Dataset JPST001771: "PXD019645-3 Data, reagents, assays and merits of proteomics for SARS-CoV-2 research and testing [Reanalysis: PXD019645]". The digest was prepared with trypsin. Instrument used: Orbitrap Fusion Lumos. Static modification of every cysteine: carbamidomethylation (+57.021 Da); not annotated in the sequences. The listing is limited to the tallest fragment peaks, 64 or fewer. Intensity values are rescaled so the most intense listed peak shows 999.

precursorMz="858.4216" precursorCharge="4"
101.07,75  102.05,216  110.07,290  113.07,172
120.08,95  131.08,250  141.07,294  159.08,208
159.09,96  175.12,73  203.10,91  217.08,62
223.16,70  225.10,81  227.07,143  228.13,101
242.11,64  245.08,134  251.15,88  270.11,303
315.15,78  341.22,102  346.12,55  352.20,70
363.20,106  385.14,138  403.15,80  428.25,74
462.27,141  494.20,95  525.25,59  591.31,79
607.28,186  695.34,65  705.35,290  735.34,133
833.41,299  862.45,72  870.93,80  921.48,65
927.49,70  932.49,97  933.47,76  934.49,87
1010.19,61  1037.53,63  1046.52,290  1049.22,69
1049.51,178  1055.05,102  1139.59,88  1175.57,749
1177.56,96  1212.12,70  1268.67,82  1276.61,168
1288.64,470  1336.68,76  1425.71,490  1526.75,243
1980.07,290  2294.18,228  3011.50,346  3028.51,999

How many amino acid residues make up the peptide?
30 residues.

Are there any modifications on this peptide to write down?
No, nothing to report.

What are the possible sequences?
GTEDPGDSHLQWQLNLLTHIENVQNEVTSR (0.99)

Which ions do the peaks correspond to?
mz,ion
101.07,imm. Q
102.05,imm. E
110.07,imm. H
131.08,a2
141.07,b2-18
159.08,b2
159.09,imm. W
175.12,y1
217.08,internal ED-28
223.16,internal HL-28
225.10,internal SH
227.07,internal ED-18
228.13,internal LN
245.08,internal ED
251.15,internal HL
270.11,b3-18
315.15,internal QW
341.22,internal LNL
346.12,internal TED
352.20,internal LTH
363.20,y3
385.14,b4-18
403.15,b4
462.27,y4
494.20,internal PGDSH
591.31,y5
607.28,internal PGDSHL
705.35,y6
833.41,y7
932.49,y8
1010.19,y26^3
1046.52,y9
1175.57,y10
1288.64,y11
1336.68,y22^2
1425.71,y12
1526.75,y13
1980.07,y17
2294.18,y19
3011.50,y26-17
3028.51,y26

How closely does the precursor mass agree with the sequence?
A theoretical m/z of 858.4210 puts the error at +0.7 ppm.